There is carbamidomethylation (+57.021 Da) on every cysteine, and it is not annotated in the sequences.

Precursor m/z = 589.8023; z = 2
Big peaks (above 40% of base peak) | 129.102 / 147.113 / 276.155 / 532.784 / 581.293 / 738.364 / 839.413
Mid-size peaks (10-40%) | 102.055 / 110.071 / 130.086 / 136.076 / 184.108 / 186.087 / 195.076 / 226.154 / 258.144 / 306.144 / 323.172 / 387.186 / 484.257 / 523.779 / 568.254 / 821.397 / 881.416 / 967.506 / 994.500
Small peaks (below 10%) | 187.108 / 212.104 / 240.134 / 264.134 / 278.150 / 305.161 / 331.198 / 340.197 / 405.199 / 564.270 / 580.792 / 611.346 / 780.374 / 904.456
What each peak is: 147.113 [y1 +K], 276.155 [y2 +E], 405.199 [y3 +E], 568.254 [y4 +Y], 738.364 [y6 +GI], 839.413 [y7 +T], 967.506 [y8 +K], 484.257 [y8^2], 532.784 [y9^2 +P], 212.104 [b2 +NP], 340.197 [b3 +K], 611.346 [b6 +TGI], 129.102 [y1-H2O], 130.086 [y1-NH3], 258.144 [y2-H2O], 387.186 [y3-H2O], 821.397 [y7-H2O], 523.779 [y9-H2O^2], 195.076 [b2-NH3], 323.172 [b3-NH3], 184.108 [a2], 581.293 [parent-NH3^2], 226.154 [internal-PK], 102.055 [E immonium], 136.076 [Y immonium]
Best hit: NPKTGIYEEK (0.90)
Modifications: none
Formula: C52H83N13O18
Theoretical neutral mass: 1177.5979 Da
Error: -6.7 ppm
Matched intensity: 82%
Bonds covered: 8 of 9
Protein: Calnexin (CANX, P27824)
Location: 208-217
Species: Homo sapiens
Residues the ladder does not order: G5-I6

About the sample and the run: Species sampled: Homo sapiens. Recorded for this sample: method: Q Exactive, LC-MS/MS. Digest: trypsin. Fragmentation: HCD.